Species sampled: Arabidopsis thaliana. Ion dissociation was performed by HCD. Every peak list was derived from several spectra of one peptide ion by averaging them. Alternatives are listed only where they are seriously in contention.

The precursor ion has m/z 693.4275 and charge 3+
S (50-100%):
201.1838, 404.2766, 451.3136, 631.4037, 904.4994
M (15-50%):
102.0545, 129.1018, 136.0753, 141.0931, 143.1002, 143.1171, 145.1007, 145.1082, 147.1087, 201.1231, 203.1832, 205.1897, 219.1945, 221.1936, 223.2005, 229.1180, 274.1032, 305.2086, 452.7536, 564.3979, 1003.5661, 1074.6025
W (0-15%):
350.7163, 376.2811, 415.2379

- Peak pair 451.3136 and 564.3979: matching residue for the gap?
  Taking the difference yields 113.0843, in agreement with leucine or isoleucine (L/I), residue mass 113.0841.

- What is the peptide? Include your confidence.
  [iTRAQ8plex]-VQVSEGVAVVELLK[iTRAQ8plex]
Probability correct: 0.99

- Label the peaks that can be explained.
  904.50: b_6
451.31: y_1
404.28: b_1
631.40: b_3
564.40: y_2
1074.60: b_8
229.12: int. VE
1003.57: b_7
274.10: int. SEG
305.21: cleaved tag
201.12: int. VE-CO
102.05: imm(E)
376.28: a_1

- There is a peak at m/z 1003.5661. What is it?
  Assignment for m/z 1003.5661: b_7, i.e. the first 7 residues (VQVSEGV), charge 1+.

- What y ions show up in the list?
  y1 and y2.

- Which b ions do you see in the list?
  b1, b3, b6, b7 and b8.